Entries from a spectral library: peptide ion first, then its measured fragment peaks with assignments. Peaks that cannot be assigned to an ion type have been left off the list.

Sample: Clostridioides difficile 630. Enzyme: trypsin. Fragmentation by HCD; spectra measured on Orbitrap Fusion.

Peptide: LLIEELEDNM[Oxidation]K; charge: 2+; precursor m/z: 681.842
{147.11, 4} = y1
{199.18, 100} = a2
{215.14, 19} = int. IE-28
{227.18, 73} = b2
{241.08, 4} = int. EE-18
{243.13, 27} = int. IE
{259.09, 6} = int. EE
{294.15, 6} = y2
{340.26, 4} = b3
{344.19, 9} = y3-64
{354.16, 7} = int. IEE-18
{356.22, 5} = int. LIE
{372.18, 18} = int. IEE
{391.17, 3} = y3-17
{408.19, 13} = y3
{459.22, 11} = y4-64
{523.22, 14} = y4
{588.26, 12} = y5-64
{634.25, 5} = y5-18
{652.26, 14} = y5
{701.34, 13} = y6-64
{765.34, 11} = y6
{830.39, 14} = y7-64
{894.39, 14} = y7
{959.44, 22} = y8-64
{1005.42, 6} = y8-18
{1023.44, 19} = y8
{1072.52, 22} = y9-64
{1136.51, 15} = y9
Confidence: 0.99

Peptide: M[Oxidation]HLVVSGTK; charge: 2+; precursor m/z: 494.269
{147.11, 52} = y1
{213.16, 19} = int. LV
{221.10, 89} = b2-64
{230.15, 12} = y2-18
{248.16, 19} = y2
{251.15, 13} = int. HL
{257.11, 14} = a2
{285.10, 67} = b2
{305.18, 27} = y3
{334.19, 28} = b3-64
{345.18, 9} = int. VSGT
{374.21, 11} = y4-18
{392.21, 71} = y4
{398.19, 42} = b3
{420.75, 43} = y8^2+
{433.26, 9} = b4-64
{462.27, 21} = p-64^2+
{473.27, 16} = y5-18
{491.29, 42} = y5
{497.26, 19} = b4
{572.34, 9} = y6-18
{590.35, 84} = y6
{703.44, 100} = y7
{840.50, 16} = y8
Confidence: 0.99